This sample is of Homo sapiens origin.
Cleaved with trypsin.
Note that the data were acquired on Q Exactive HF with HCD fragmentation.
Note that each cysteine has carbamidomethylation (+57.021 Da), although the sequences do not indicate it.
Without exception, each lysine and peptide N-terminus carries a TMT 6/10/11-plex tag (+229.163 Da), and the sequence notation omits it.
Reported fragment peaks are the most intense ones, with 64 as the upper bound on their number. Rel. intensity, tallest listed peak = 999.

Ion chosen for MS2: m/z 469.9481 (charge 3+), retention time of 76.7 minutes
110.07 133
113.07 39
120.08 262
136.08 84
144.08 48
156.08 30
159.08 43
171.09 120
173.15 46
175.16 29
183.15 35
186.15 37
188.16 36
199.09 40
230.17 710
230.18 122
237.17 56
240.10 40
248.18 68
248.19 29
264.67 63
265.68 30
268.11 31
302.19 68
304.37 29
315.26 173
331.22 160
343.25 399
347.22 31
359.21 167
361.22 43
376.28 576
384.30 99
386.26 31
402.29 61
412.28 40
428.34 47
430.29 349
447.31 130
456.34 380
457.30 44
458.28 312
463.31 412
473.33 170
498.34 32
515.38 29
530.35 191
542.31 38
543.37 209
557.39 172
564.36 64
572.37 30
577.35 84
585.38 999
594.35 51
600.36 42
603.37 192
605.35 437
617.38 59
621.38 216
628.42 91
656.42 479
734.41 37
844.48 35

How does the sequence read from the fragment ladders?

Given a precursor m/z of 469.9481 and a charge of 3+, the neutral mass equals 1406.822 Da.

y-ion series, C-terminus onward, starting at 19.018 (water plus a proton):
y1 376.28: +357.26 = K(+229.16)
y2 463.31: +87.03 = S
y3 564.36: +101.05 = T
y4 621.38: +57.02 = G
The whole peptide (MH+) lies 786.45 above the last y ion, matching a gap, not read here

b fragments, read from the N-terminus, starting with one proton (1.007):
b1 343.25: +342.24 = L/I with the terminal +229.16
b2 456.34: +113.09 = L/I
b3 585.38: +129.04 = E
b4 656.42: +71.04 = A
b6 844.48: +188.06 = maybe G + M, or S + T; order not shown
From the last b ion up to MH+ less water: 545.34 = a gap, not read here

Between the cleavages of b 656.42 and y 621.38, by the precursor mass: 131.04 = M

This spectrum was matched to LLEAMGTSK, which has a computed mass of 1406.821 Da. The masses do not tell L from I, so that choice is not read from the ladders.

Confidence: 99%
Interpreted peaks:
y1: 376.28
y2: 463.31
y3: 564.36
y4: 621.38
b1: 343.25
b2: 456.34
b3: 585.38
b4: 656.42
b6: 844.48
y4-18: 603.37
y4-18^2: 302.19
y5-18: 734.41
a1: 315.26
a2: 428.34
a3: 557.39
a4: 628.42
int. GT: 159.08
cleaved tag: 230.17